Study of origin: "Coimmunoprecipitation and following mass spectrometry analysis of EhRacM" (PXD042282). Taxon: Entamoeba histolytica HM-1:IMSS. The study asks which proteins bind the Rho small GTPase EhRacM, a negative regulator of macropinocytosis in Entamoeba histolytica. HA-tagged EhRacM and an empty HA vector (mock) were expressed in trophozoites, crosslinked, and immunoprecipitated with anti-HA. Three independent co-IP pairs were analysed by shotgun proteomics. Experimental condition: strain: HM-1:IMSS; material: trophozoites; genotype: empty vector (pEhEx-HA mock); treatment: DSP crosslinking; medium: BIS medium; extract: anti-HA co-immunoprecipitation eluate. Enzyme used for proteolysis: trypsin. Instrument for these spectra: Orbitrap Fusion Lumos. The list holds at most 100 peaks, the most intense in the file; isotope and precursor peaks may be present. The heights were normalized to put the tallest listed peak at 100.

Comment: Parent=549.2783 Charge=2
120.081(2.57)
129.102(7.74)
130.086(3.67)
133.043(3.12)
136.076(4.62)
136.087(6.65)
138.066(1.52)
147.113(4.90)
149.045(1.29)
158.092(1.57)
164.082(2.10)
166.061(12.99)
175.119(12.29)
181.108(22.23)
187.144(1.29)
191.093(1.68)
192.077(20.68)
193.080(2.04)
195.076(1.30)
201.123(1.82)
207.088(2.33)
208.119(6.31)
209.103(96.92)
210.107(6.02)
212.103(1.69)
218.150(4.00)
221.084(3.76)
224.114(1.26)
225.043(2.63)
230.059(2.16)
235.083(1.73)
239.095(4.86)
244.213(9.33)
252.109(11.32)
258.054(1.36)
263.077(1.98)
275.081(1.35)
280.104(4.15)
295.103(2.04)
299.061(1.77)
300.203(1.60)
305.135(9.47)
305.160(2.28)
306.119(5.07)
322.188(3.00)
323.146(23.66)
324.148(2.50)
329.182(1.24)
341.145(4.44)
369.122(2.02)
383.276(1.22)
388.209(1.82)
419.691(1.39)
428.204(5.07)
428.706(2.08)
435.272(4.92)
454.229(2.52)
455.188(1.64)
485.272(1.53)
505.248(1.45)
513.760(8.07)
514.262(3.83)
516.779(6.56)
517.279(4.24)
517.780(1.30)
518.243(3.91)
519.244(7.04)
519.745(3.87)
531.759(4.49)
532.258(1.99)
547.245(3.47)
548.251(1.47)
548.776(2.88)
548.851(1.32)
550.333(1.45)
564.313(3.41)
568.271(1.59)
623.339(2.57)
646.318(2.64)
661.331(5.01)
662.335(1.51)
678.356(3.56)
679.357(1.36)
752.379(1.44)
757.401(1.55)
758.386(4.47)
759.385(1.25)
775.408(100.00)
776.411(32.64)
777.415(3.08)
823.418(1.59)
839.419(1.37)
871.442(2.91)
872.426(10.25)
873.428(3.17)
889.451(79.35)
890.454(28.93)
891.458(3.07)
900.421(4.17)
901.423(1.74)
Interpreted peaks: 175.119 y1 +R; 322.188 y2 +F; 435.272 y3 +I; 564.313 y4 +E; 678.356 y5 +N; 775.408 y6 +P; 388.209 y6²⁺; 889.451 y7 +N; 513.760 y8²⁺ +H; 209.103 b2 +AH; 323.146 b3 +N; 158.092 y1-NH3; 305.160 y2-NH3; 661.331 y5-NH3; 757.401 y6-H2O; 758.386 y6-NH3; 871.442 y7-H2O; 872.426 y7-NH3; 505.248 y8-NH3²⁺; 191.093 b2-H2O; 305.135 b3-H2O; 306.119 b3-NH3; 181.108 a2; 212.103 internal-NP; 224.114 internal-HN-CO; 252.109 internal-HN; 341.145 internal-PNE; 454.229 internal-PNEI; 455.188 internal-NPNE; 120.081 imm F; 210.107 b2 13C; 324.148 b3 13C; 514.262 y8²⁺ 13C; 662.335 y5-NH3 13C; 679.357 y5 13C; 759.385 y6-NH3 13C; 776.411 y6 13C; 777.415 y6 13C2; 873.428 y7-NH3 13C; 890.454 y7 13C; 891.458 y7 13C2
Suggested sequence: AHNPNEIFR (99%)
Formula: C48H72N16O14
Precursor error: +0.6 ppm
Explained intensity: 72%
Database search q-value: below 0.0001
Protein match: 60S ribosomal protein L18a (EHI_035600, C4LXZ0)
Protein positions: 14-22
Organism: Entamoeba histolytica
Precursor neutral mass: 1096.542 Da